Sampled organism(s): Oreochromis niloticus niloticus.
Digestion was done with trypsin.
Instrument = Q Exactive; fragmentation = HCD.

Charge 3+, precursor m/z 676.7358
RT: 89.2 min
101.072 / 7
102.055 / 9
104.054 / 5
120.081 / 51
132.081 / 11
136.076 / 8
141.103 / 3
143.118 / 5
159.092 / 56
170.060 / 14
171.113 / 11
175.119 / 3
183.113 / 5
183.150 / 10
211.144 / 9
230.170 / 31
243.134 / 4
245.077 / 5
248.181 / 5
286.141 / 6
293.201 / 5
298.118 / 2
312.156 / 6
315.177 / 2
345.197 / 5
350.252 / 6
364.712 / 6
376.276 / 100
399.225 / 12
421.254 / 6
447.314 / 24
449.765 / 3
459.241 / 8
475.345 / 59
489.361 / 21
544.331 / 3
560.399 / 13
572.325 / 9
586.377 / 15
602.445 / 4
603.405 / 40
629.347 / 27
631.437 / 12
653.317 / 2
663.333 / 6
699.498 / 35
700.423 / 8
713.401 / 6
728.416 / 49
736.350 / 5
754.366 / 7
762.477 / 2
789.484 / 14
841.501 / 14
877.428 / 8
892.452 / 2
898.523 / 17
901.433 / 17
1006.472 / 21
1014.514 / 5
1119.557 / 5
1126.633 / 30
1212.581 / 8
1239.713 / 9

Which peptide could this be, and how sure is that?
(tmt)-DNIGVLGLDLWQVK(tmt) [0.99]

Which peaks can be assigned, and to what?
101.072: imm Q; 143.118: internal-IG-CO; 159.092: imm W; 171.113: internal-IG; 230.170: whole tag; 286.141: internal-GLD; 345.197: b1; 376.276: y1; 399.225: internal-LGLD; 459.241: b2; 475.345: y2; 544.331: a3; 572.325: b3; 586.377: y3-NH3; 603.405: y3; 629.347: b4; 700.423: a5; 728.416: b5; 789.484: y4; 841.501: b6; 898.523: b7; 1126.633: b9; 1239.713: b10

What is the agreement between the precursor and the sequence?
The calculated m/z is 676.7346, so the error is +1.7 ppm.

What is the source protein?
Calreticulin (calr3b, A0A669EL89), residues 319 to 332; number of other genes with the same peptide: 1.